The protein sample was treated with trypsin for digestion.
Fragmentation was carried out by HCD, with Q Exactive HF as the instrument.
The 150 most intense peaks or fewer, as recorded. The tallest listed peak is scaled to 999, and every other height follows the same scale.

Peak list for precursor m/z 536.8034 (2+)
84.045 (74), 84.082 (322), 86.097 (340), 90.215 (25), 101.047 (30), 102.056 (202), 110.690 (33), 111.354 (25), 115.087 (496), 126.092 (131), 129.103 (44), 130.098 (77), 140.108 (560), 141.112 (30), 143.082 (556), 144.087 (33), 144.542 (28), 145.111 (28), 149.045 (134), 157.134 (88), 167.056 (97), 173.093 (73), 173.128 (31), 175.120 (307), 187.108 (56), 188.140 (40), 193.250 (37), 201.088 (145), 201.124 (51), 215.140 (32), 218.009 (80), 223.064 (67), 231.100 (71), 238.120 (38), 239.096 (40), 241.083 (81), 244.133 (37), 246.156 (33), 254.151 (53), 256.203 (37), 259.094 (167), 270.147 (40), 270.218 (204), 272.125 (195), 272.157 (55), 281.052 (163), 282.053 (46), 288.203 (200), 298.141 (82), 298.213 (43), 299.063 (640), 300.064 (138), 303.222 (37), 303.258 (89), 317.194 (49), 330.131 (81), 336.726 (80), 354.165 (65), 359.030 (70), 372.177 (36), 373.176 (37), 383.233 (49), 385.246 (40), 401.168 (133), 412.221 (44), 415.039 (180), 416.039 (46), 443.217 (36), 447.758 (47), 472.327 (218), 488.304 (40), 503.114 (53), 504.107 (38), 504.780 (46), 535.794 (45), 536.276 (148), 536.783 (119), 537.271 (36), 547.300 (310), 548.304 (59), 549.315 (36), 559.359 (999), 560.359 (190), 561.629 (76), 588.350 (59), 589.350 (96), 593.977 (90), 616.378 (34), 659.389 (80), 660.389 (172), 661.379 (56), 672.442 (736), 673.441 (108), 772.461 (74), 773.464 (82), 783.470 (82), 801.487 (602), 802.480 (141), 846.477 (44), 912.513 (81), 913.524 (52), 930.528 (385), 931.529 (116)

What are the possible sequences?
- AAEELSK[Propionyl]LR [probable, 90%]

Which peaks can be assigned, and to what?
| m/z | ion |
|---|---|
| 84.045 | immonium E-H2O |
| 86.097 | immonium L/I |
| 102.056 | immonium E |
| 115.087 | a2+ |
| 143.082 | b2+ |
| 144.087 | b2+ M+1 |
| 173.093 | int(AE-CO) |
| 173.128 | int(LS-CO) |
| 175.120 | y1+ |
| 201.088 | int(AE) |
| 201.124 | int(LS) |
| 231.100 | int(EE-CO) |
| 241.083 | int(EE-H2O) |
| 244.133 | a3+ |
| 259.094 | int(EE) |
| 270.218 | int(K[Propionyl]L-CO) |
| 272.125 | b3+ |
| 288.203 | y2+ |
| 298.213 | int(K[Propionyl]L) |
| 330.131 | int(AEE) |
| 336.726 | y5++ |
| 354.165 | int(EEL-H2O) |
| 372.177 | int(EEL) |
| 373.176 | a4+ |
| 385.246 | int(LSK[Propionyl]) |
| 401.168 | b4+ |
| 443.217 | int(AEEL) |
| 472.327 | y3+ |
| 559.359 | y4+ |
| 560.359 | y4+ M+1 |
| 672.442 | y5+ |
| 673.441 | y5+ M+1 |
| 783.470 | y6-H2O+ |
| 801.487 | y6+ |
| 912.513 | y7-H2O+ |
| 913.524 | y7-H2O+ M+1 |
| 930.528 | y7+ |
| 931.529 | y7+ M+1 |